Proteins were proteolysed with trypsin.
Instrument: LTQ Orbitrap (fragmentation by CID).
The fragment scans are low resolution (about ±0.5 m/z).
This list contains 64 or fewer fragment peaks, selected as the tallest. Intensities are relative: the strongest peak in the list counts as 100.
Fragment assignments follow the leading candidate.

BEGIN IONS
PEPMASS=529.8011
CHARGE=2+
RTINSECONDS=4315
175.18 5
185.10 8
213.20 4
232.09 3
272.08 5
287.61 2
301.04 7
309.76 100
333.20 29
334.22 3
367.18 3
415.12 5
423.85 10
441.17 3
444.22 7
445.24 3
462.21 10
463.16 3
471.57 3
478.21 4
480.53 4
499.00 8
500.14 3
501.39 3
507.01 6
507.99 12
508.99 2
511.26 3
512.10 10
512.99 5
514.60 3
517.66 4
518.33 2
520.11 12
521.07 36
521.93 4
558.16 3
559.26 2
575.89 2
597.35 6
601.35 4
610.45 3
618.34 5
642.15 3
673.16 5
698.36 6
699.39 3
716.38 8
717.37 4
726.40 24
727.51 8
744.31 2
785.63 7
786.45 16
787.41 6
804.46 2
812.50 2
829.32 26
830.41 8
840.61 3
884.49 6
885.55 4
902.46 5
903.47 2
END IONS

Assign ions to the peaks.
y1 +R: 175.18
y2 +G: 232.09
y3 +T: 333.20
y4 +E: 462.21
y5 +R: 618.34
y5(2+): 309.76
y7(2+) +LD: 423.85
b2 +VI: 213.20
b4 +LD: 441.17
b5 +R: 597.35
b6 +E: 726.40
b8 +TG: 884.49
y4-18: 444.22
y5-17: 601.35
y6-17: 716.38
y7-17: 829.32
a2: 185.10
p-18(2+): 521.07
y4 13C: 463.16
y6-17 13C: 717.37
b6 13C: 727.51
y7-17 13C: 830.41
b8 13C: 885.55

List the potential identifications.
VILDRETGR
Reliability: near certain, 99%
Competing matches: none

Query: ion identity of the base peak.
mz=309.76; ion=y5(2+); description=the last 5 residues (RETGR), charge 2+